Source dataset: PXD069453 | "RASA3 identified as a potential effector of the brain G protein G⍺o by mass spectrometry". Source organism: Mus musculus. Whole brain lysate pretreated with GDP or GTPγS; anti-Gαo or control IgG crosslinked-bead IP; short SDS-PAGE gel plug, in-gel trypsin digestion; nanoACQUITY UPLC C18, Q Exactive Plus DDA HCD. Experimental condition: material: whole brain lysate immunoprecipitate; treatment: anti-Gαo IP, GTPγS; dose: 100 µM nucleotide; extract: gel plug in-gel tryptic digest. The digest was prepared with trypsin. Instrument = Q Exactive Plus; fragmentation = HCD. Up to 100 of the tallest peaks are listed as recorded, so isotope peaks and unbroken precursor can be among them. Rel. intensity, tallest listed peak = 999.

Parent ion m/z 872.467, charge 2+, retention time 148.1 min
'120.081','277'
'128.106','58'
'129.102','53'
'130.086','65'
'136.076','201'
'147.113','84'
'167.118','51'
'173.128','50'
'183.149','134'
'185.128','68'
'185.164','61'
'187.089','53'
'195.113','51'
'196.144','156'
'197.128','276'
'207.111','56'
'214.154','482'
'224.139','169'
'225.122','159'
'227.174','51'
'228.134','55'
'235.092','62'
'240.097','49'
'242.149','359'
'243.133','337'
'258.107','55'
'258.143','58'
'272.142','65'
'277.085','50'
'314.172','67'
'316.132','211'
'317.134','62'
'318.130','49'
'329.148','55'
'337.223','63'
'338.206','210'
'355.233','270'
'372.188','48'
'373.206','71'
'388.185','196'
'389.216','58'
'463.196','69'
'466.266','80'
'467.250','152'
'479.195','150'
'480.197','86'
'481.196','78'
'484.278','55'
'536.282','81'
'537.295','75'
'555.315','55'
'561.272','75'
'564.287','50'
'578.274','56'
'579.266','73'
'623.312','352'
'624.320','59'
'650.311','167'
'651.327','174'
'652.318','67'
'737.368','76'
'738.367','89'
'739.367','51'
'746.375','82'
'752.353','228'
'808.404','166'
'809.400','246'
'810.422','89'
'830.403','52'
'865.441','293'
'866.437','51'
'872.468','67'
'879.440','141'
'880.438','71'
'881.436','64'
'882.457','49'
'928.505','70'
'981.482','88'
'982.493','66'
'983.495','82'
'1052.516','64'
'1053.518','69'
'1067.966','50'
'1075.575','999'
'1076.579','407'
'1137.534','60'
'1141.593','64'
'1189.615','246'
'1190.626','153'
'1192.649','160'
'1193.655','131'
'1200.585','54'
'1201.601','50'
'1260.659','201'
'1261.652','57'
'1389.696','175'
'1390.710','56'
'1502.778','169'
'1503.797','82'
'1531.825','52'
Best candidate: QLLQ(+0.98)ANPILESFGNAK
Estimated probability: 0.99
PTMs: deamidation on Q4 | Monoisotopic mass: 1742.9203 Da | Explained intensity: 55% | Backbone bonds with an ion: 11 of 15 | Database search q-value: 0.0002 | Protein: Myosin-10 (Myh10, Q61879) | Order not shown by the fragments: Q1-L2, P7-I8, G13-A15
Assignments:
* 1075.58 = y10
* 214.15 = a2
* 1076.58 = y10 isotope
* 242.15 = b2
* 623.31 = y6
* 243.13 = internal-LQ(+0.98)
* 865.44 = y8
* 120.08 = imm F
* 355.23 = b3
* 1189.62 = y11
* 752.35 = y7
* 338.21 = b3-NH3
* 1260.66 = y12
* 1389.70 = y13
* 1502.78 = y14
* 224.14 = b2-H2O
* 225.12 = b2-NH3
* 1190.63 = y11 isotope
* 467.25 = b4-NH3
* 147.11 = y1
* 536.28 = y5
* 466.27 = b4-H2O
* 537.30 = b5-H2O
* 314.17 = internal-LQ(+0.98)A
* 872.47 = precursor^2+
* 652.32 = b6-NH3
* 130.09 = y1-NH3
* 337.22 = b3-H2O
* 624.32 = y6 isotope
* 389.22 = y4
* 1261.65 = y12 isotope
* 1390.71 = y13 isotope
* 555.32 = b5
* 484.28 = b4
* 129.10 = y1-H2O
* 866.44 = y8 isotope
* 227.17 = internal-LL
* 372.19 = y4-NH3